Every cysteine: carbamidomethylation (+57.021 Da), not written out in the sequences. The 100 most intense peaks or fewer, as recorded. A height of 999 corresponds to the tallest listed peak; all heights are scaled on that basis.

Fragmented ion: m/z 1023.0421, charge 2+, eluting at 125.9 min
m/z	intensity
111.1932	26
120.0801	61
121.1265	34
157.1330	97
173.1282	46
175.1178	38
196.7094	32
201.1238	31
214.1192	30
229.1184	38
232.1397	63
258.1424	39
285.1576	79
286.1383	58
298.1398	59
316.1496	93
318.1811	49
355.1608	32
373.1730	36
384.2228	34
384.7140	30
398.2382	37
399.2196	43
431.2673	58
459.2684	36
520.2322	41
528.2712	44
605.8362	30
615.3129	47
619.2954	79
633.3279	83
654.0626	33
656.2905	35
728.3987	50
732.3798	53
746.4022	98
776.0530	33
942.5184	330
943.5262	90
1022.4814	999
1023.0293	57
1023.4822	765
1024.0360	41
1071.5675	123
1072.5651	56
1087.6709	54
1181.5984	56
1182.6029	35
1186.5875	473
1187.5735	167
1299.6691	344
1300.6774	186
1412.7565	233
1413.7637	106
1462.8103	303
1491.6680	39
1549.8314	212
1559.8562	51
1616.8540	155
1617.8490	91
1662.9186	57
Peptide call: LDSIGFLIDEPLLCGNLR (confidence 99%)
Modified residues: only the fixed ones
Chemical formula: C91H149N23O28S
Monoisotopic mass: 2044.0663 Da
Matched intensity: 47%
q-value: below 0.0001
Neutral mass: 2044.070 Da
Residues whose order the peaks leave open: L1-D2, G5-F6, P11-L12, G15-L17
Marked peaks: 1186.59 is y10; 1299.67 is y11; 942.52 is y8; 1412.76 is y12; 1300.68 is y11 M+1; 1616.85 is y14; 1071.57 is y9; 1413.76 is y12 M+1; 746.40 is b7; 316.15 is b3; 1617.85 is y14 M+1; 943.53 is y8 M+1; 633.33 is b6; 619.30 is y5; 285.16 is int(GNL); 120.08 is imm F; 298.14 is b3-H2O; 431.27 is int(IGFL); 1072.57 is y9 M+1; 732.38 is y6; 728.40 is b7-H2O; 318.18 is int(IGF); 615.31 is b6-H2O; 258.14 is int(SIG); 229.12 is b2; 175.12 is y1; 373.17 is int(DSIG); 459.27 is y4; 201.12 is a2

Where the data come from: Enzymatic digestion was performed using trypsin. For these measurements the instrument was Orbitrap Exploris 480 and fragmentation was done by HCD.